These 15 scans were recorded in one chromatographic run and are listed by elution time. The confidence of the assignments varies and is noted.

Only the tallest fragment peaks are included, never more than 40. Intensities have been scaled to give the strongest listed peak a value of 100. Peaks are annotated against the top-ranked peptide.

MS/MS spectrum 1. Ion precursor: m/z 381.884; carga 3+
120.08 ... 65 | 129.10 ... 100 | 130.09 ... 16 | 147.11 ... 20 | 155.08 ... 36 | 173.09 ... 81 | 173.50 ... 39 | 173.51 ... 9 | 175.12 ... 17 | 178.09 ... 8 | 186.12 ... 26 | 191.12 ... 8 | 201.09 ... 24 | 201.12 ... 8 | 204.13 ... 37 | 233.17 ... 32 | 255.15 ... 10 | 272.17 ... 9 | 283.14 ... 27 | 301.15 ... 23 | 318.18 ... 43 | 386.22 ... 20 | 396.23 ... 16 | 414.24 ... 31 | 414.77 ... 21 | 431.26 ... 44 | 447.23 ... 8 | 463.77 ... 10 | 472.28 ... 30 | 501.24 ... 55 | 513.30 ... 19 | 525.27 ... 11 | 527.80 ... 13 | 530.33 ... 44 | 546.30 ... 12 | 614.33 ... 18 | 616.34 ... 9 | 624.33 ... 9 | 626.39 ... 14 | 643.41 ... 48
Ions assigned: 147.11 = y1 | 204.13 = y2 | 318.18 = y3 | 431.26 = y4 | 530.33 = y5 | 643.41 = y6 | 414.77 = y8²⁺ | 472.28 = y9²⁺ | 201.09 = b2 | 129.10 = y1-H2O | 130.09 = y1-NH3 | 186.12 = y2-H2O | 301.15 = y3-NH3 | 414.24 = y4-NH3 | 513.30 = y5-NH3 | 626.39 = y6-NH3 | 463.77 = y9-NH3²⁺ | 527.80 = y10-H2O²⁺ | 173.09 = a2
Candidate: AEN[Deamidated]GKLVINGK (99%)

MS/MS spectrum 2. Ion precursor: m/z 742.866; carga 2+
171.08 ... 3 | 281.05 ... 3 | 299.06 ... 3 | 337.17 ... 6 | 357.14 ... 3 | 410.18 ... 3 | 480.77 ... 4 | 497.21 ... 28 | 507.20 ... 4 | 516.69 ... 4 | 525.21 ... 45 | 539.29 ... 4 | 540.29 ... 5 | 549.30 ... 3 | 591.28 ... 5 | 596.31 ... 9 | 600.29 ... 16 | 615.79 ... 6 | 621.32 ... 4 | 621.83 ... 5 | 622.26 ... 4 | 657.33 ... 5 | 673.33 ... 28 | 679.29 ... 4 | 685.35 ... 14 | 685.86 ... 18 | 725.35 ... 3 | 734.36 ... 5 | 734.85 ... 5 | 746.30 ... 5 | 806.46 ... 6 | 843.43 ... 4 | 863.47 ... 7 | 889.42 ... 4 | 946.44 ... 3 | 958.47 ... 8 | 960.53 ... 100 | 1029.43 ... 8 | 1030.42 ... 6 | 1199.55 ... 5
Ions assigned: 539.29 = y5 | 596.31 = y6 | 806.46 = y8 | 863.47 = y9 | 960.53 = y10 | 480.77 = y10²⁺ | 549.30 = y11²⁺ | 621.32 = y13²⁺ | 685.35 = y15²⁺ | 525.21 = b6 | 622.26 = b7 | 679.29 = b8 | 889.42 = b10 | 946.44 = b11 | 507.20 = b6-H2O | 497.21 = a6 | 734.36 = precursor-NH3²⁺ | 171.08 = int P[Oxidation]G | 621.83 = y13²⁺ isotope | 685.86 = y15²⁺ isotope | 734.85 = precursor-NH3²⁺ isotope
Candidate: DGASGHPGPIGPP[Oxidation]GPR (65%)

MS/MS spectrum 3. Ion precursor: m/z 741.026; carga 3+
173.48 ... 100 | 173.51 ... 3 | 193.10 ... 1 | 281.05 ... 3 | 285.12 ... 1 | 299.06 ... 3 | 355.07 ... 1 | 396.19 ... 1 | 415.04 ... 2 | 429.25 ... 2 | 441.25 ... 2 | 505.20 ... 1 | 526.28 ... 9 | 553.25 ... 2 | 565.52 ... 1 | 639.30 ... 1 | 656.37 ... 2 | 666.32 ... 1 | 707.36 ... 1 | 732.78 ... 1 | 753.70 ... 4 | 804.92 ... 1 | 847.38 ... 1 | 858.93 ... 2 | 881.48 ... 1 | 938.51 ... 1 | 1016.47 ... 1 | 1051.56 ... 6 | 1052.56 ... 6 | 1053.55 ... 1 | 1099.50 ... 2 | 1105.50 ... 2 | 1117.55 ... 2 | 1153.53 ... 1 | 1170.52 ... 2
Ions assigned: 429.25 = y5 | 656.37 = y8 | 881.48 = y10 | 441.25 = y10²⁺ | 938.51 = y11 | 1051.56 = y12 | 526.28 = y12²⁺ | 858.93 = y21²⁺ | 505.20 = b5 | 1099.50 = b13 | 1170.52 = b14 | 193.10 = a2 | 1052.56 = y12 isotope
Candidate: GYP[Oxidation]GNP[Oxidation]GPAGAAGAP[Oxidation]GPQGAVGPAGK (35%)

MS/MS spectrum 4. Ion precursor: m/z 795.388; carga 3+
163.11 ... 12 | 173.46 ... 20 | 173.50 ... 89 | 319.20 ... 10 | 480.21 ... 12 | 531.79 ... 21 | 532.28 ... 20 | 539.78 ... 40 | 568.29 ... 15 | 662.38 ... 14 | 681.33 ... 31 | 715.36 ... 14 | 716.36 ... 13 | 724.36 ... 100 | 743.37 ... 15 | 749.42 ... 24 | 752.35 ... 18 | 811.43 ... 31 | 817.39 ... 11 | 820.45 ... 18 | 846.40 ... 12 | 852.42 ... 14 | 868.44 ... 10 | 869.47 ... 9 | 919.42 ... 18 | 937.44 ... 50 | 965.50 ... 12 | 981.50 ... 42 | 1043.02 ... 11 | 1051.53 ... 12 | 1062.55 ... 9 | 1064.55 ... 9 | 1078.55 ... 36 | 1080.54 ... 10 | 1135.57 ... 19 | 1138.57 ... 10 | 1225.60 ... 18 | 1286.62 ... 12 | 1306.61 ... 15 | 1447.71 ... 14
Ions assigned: no assignments
Candidate: unknown

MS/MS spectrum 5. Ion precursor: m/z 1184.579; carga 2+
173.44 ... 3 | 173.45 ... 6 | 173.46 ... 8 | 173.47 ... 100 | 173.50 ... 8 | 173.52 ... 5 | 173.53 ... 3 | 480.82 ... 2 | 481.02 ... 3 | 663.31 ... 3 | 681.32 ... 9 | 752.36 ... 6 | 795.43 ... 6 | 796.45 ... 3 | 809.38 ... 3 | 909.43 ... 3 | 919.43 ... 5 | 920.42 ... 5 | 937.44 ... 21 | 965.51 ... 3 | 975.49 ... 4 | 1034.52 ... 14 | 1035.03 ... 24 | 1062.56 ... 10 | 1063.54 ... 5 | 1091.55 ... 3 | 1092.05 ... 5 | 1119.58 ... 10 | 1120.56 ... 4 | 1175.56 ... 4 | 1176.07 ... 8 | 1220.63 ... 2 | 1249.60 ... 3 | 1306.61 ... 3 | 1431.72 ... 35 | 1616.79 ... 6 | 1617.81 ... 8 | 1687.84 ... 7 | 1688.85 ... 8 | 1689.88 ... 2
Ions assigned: 795.43 = y8 | 965.51 = y10 | 1062.56 = y11 | 1119.58 = y12 | 1220.63 = y13 | 1431.72 = y16 | 1616.79 = y18 | 1687.84 = y19 | 1034.52 = y23²⁺ | 1091.55 = y25²⁺ | 681.32 = b8 | 752.36 = b9 | 809.38 = b10 | 937.44 = b11 | 1306.61 = b16 | 663.31 = b8-H2O | 919.43 = b11-H2O | 920.42 = b11-NH3 | 1175.56 = precursor-H2O²⁺ | 1176.07 = precursor-NH3²⁺ | 1035.03 = y23²⁺ isotope | 1092.05 = y25²⁺ isotope | 1688.85 = y19 isotope
Candidate: GEGGPP[Oxidation]GIAGQPGGTGPP[Oxidation]GPP[Oxidation]GPQGVK (30%)

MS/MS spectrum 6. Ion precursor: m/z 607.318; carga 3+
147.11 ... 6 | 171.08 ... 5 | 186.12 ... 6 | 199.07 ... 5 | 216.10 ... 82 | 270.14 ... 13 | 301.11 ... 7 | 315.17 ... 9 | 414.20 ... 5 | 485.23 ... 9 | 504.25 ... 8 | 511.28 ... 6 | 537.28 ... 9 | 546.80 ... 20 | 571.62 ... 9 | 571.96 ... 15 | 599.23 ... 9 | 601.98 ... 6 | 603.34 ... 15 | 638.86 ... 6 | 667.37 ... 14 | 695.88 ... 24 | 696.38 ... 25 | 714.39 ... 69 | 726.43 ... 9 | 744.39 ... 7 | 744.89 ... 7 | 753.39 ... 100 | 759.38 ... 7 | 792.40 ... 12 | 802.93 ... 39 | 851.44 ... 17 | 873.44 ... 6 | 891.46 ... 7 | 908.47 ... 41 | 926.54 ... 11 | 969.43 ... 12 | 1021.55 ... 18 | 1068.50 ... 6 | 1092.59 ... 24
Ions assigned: 504.25 = y6 | 714.39 = y8 | 851.44 = y9 | 908.47 = y10 | 1021.55 = y11 | 511.28 = y11²⁺ | 1092.59 = y12 | 546.80 = y12²⁺ | 603.34 = y13²⁺ | 638.86 = y14²⁺ | 667.37 = y15²⁺ | 695.88 = y16²⁺ | 753.39 = y17²⁺ | 802.93 = y18²⁺ | 216.10 = b2 | 315.17 = b3 | 759.38 = b17²⁺ | 696.38 = y8-H2O | 744.39 = y17-H2O²⁺ | 744.89 = y17-NH3²⁺ | 199.07 = b2-NH3 | 301.11 = int N[Deamidated]GGA
Candidate: TNVN[Deamidated]GGAIALGHPLGGSGAR (99%)

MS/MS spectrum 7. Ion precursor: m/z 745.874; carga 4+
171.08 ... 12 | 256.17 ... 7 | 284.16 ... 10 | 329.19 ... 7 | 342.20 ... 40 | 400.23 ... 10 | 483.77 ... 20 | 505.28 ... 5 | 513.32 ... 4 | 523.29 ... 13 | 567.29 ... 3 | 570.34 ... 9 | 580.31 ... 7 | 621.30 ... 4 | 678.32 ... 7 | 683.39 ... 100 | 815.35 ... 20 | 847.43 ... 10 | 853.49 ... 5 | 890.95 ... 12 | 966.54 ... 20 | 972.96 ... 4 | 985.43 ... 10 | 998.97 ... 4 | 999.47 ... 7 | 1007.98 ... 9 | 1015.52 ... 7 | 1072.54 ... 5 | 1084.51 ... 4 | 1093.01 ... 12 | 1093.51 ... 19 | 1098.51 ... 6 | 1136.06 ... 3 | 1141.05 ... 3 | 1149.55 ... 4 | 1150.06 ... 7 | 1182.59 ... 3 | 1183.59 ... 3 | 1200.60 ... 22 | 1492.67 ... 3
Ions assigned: 329.19 = y3 | 400.23 = y4 | 513.32 = y5 | 570.34 = y6 | 683.39 = y7 | 342.20 = y7²⁺ | 853.49 = y9 | 966.54 = y10 | 483.77 = y10²⁺ | 890.95 = y19²⁺ | 523.29 = b6 | 580.31 = b7 | 847.43 = b10 | 1015.52 = b12 | 1072.54 = b13 | 1200.60 = b14 | 1007.98 = b23²⁺ | 1093.01 = b25²⁺ | 1149.55 = b26²⁺ | 505.28 = b6-H2O | 1182.59 = b14-H2O | 1183.59 = b14-NH3 | 998.97 = b23-H2O²⁺ | 999.47 = b23-NH3²⁺ | 1084.51 = b25-NH3²⁺ | 1141.05 = b26-NH3²⁺ | 171.08 = int P[Oxidation]G | 284.16 = int P[Oxidation]GL | 1093.51 = b25²⁺ isotope | 1150.06 = b26²⁺ isotope
Candidate: GPTGPIGPP[Oxidation]GPAGQP[Oxidation]GDKGESGAP[Oxidation]GLP[Oxidation]GIAGPR (35%)

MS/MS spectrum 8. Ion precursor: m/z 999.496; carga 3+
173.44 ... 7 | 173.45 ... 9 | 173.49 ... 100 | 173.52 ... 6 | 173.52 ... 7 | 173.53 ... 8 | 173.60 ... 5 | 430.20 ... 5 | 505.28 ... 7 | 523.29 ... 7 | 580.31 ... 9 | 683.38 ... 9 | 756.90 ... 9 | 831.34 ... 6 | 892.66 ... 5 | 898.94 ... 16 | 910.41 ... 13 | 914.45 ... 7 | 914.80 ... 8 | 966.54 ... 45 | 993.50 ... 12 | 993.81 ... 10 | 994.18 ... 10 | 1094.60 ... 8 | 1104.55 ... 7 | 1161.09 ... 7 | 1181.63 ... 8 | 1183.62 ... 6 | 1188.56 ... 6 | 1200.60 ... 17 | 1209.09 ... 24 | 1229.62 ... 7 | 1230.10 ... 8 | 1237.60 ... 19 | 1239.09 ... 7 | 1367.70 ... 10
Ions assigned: 683.38 = y7 | 966.54 = y10 | 1094.60 = y12 | 1181.63 = y13 | 1367.70 = y15 | 1209.09 = y26²⁺ | 1237.60 = y27²⁺ | 914.45 = y30³⁺ | 523.29 = b6 | 580.31 = b7 | 505.28 = b6-H2O | 993.50 = precursor-H2O³⁺ | 993.81 = precursor-NH3³⁺ | 430.20 = int DKGE
Candidate: GPTGPIGP[Oxidation]P[Oxidation]GPAGQP[Oxidation]GDKGESGAP[Oxidation]GLP[Oxidation]GIAGPR (15%); or GPTGPIGPP[Oxidation]GP[Oxidation]AGQP[Oxidation]GDKGESGAP[Oxidation]GLP[Oxidation]GIAGPR (15%)
The site of the modification is ambiguous.

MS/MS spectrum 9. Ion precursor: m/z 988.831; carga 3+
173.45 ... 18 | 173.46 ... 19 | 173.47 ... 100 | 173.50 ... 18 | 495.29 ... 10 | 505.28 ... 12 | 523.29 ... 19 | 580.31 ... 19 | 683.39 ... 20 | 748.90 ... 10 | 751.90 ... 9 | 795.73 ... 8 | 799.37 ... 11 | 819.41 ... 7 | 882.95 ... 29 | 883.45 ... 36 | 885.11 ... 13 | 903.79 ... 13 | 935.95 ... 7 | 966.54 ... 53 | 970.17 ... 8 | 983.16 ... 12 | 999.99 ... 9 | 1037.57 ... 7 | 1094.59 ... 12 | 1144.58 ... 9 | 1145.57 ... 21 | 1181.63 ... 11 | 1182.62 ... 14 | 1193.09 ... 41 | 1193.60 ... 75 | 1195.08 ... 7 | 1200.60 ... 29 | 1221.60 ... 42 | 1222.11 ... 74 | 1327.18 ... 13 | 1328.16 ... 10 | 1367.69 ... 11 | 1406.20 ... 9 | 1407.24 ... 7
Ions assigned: 683.39 = y7 | 966.54 = y10 | 1037.57 = y11 | 1094.59 = y12 | 1181.63 = y13 | 1367.69 = y15 | 882.95 = y19²⁺ | 1144.58 = y25²⁺ | 1193.09 = y26²⁺ | 1221.60 = y27²⁺ | 903.79 = y30³⁺ | 523.29 = b6 | 580.31 = b7 | 1200.60 = b14 | 935.95 = b21²⁺ | 999.99 = b23²⁺ | 505.28 = b6-H2O | 495.29 = a6 | 983.16 = precursor-NH3³⁺ | 883.45 = y19²⁺ isotope | 1193.60 = y26²⁺ isotope | 1222.11 = y27²⁺ isotope
Candidate: GPTGPIGPP[Oxidation]GPAGQPGDKGESGAP[Oxidation]GLP[Oxidation]GIAGPR (30%)

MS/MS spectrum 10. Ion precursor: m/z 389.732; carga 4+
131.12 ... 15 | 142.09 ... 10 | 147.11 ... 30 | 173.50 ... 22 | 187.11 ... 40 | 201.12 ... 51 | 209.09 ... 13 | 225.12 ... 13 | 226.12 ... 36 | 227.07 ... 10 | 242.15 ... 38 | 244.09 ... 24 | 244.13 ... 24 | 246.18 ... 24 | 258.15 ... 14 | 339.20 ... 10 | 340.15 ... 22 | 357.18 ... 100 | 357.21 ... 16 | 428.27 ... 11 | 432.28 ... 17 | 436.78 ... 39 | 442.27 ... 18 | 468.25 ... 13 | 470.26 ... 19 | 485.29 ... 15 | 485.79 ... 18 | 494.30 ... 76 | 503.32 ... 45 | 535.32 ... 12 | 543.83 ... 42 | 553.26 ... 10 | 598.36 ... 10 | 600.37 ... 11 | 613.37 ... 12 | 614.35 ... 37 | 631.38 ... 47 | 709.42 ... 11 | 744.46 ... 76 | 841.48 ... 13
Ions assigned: 147.11 = y1 | 246.18 = y2 | 432.28 = y3 | 503.32 = y4 | 631.38 = y5 | 744.46 = y6 | 436.78 = y7²⁺ | 494.30 = y8²⁺ | 543.83 = y9²⁺ | 600.37 = y10²⁺ | 242.15 = b2 | 357.18 = b3 | 470.26 = b4 | 614.35 = y5-NH3 | 428.27 = y7-NH3²⁺ | 485.79 = y8-NH3²⁺ | 225.12 = b2-NH3 | 340.15 = b3-NH3 | 442.27 = a4 | 244.09 = int QD | 244.13 = int DK | 258.15 = int AK[Carboxymethyl] | 357.21 = int DKL
Candidate: LQDLVDKLQAK[Carboxymethyl]VK (75%)

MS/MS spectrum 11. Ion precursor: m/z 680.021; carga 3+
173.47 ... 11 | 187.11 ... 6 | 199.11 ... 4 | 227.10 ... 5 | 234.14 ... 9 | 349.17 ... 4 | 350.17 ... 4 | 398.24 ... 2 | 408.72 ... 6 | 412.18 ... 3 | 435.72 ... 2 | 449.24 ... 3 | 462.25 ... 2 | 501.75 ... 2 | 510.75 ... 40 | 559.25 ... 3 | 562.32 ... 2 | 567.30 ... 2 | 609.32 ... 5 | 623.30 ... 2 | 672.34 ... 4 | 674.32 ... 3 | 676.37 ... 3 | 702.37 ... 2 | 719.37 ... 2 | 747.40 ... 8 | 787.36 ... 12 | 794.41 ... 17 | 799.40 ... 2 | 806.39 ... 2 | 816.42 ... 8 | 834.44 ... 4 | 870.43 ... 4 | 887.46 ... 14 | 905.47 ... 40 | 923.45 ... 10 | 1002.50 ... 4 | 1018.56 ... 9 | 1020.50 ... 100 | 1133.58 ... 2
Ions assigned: 234.14 = y2 | 349.17 = y3 | 462.25 = y4 | 609.32 = y5 | 794.41 = y7 | 923.45 = y8 | 1020.50 = y9 | 510.75 = y9²⁺ | 1133.58 = y10 | 567.30 = y10²⁺ | 350.17 = b2 | 449.24 = b3 | 562.32 = b4 | 676.37 = b5 | 747.40 = b6 | 834.44 = b7 | 905.47 = b8 | 1018.56 = b9 | 719.37 = y6-H2O | 1002.50 = y9-H2O | 501.75 = y9-H2O²⁺ | 816.42 = b7-H2O | 408.72 = b7-H2O²⁺ | 887.46 = b8-H2O | 199.11 = int PE-CO | 227.10 = int PE | 398.24 = int VLNA | 412.18 = int PEGQ | 559.25 = int PEGQF | 672.34 = int PEGQFI
Candidate: YK[Carboxymethyl]VLNASAIPEGQFIDSK (75%)

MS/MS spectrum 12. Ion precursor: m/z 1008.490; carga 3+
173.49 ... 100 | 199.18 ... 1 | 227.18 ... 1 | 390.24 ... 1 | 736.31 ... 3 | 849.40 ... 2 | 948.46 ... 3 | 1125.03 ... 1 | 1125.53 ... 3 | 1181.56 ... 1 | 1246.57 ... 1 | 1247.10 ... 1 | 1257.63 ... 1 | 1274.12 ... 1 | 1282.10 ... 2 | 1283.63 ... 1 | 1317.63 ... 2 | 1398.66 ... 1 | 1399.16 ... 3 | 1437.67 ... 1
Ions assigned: 736.31 = y6 | 849.40 = y7 | 948.46 = y8 | 1437.67 = y13 | 1125.03 = y20²⁺ | 1181.56 = y21²⁺ | 1398.66 = y25²⁺ | 227.18 = b2 | 390.24 = b3 | 199.18 = a2 | 1125.53 = y20²⁺ isotope | 1399.16 = y25²⁺ isotope
Candidate: ILYAAELSQMQTHVSDTSVVLSMDNNR isolated at M+1 (30%); or ILYAAELSQMQ[Deamidated]THVSDTSVVLSMDNNR (25%); or ILYAAELSQ[Deamidated]MQTHVSDTSVVLSMDNNR (25%)

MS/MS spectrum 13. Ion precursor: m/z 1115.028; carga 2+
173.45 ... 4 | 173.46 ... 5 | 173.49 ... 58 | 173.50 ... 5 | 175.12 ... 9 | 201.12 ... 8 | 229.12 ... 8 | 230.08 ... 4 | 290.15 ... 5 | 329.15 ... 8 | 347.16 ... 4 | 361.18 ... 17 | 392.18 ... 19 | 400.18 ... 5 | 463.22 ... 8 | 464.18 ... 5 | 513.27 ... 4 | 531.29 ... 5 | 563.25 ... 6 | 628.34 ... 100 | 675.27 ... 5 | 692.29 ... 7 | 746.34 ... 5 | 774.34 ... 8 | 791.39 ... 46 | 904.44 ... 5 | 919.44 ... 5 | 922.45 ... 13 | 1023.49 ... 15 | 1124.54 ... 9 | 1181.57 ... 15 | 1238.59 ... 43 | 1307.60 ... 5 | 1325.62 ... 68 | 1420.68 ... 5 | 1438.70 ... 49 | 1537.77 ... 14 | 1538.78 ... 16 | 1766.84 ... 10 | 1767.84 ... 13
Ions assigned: 175.12 = y1 | 290.15 = y2 | 361.18 = y3 | 531.29 = y5 | 628.34 = y6 | 922.45 = y8 | 1023.49 = y9 | 1124.54 = y10 | 1181.57 = y11 | 1238.59 = y12 | 1325.62 = y13 | 1438.70 = y14 | 1537.77 = y15 | 1766.84 = y17 | 919.44 = y18²⁺ | 229.12 = b2 | 392.18 = b3 | 463.22 = b4 | 692.29 = b6 | 904.44 = b8 | 1307.60 = b13 | 1420.68 = y14-H2O | 675.27 = b6-NH3 | 774.34 = b7-NH3 | 201.12 = a2 | 230.08 = int N[Deamidated]N | 329.15 = int N[Deamidated]NV | 400.18 = int AN[Deamidated]NV | 464.18 = int YAN[Deamidated]N | 1538.78 = y15 isotope | 1767.84 = y17 isotope
Candidate: DLYAN[Deamidated]NVLSGGTTMYPGIADR (65%); or DLYANN[Deamidated]VLSGGTTMYPGIADR (35%)
The site of the modification is ambiguous.

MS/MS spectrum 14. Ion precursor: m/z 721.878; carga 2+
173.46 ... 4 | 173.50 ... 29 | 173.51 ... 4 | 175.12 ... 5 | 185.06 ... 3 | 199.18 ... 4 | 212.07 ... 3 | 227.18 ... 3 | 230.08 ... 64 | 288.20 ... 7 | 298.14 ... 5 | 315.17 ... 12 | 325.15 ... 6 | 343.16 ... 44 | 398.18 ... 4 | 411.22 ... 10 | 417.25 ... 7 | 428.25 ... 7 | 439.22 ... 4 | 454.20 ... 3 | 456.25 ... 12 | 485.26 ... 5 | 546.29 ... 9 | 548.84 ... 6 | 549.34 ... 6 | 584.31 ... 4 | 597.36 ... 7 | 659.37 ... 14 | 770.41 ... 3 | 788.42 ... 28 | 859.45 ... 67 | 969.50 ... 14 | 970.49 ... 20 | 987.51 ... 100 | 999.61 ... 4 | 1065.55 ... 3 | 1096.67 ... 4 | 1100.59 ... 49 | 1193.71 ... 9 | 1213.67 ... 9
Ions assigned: 175.12 = y1 | 288.20 = y2 | 417.25 = y3 | 546.29 = y4 | 659.37 = y5 | 788.42 = y6 | 859.45 = y7 | 987.51 = y8 | 1100.59 = y9 | 1213.67 = y10 | 230.08 = b2 | 343.16 = b3 | 456.25 = b4 | 584.31 = b5 | 770.41 = y6-H2O | 969.50 = y8-H2O | 970.49 = y8-NH3 | 485.26 = y8-H2O²⁺ | 212.07 = b2-H2O | 325.15 = b3-H2O | 439.22 = b4-NH3 | 315.17 = a3 | 428.25 = a4 | 199.18 = int LL-CO | 227.18 = int LL
Candidate: NN[Deamidated]LLQAELEELR (70%); or N[Deamidated]NLLQAELEELR (25%)
The site of the modification is ambiguous.

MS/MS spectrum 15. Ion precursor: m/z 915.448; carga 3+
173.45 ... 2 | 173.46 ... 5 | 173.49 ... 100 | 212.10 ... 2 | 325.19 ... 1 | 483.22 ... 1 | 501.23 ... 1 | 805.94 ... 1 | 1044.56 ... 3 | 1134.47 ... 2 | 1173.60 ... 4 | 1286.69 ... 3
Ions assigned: 1044.56 = y9 | 1173.60 = y10 | 1286.69 = y11 | 805.94 = y14²⁺ | 501.23 = b5 | 1134.47 = b12 | 483.22 = b5-H2O
Candidate: DATNVGDEGGFAPNILEN[Deamidated]NEALELLK (30%); or DATNVGDEGGFAPNILENN[Deamidated]EALELLK (25%)
The site of the modification is ambiguous.

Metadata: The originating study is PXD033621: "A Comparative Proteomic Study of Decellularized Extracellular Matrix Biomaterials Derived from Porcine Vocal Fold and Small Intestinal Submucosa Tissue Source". In terms of species, the sample is from Sus scrofa. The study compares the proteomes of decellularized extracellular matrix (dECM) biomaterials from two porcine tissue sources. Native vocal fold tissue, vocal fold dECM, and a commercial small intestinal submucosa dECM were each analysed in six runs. Sample details: material: vocal fold; treatment: decellularized. Protease for the digest: trypsin. Mass spectrometer used: Orbitrap Fusion.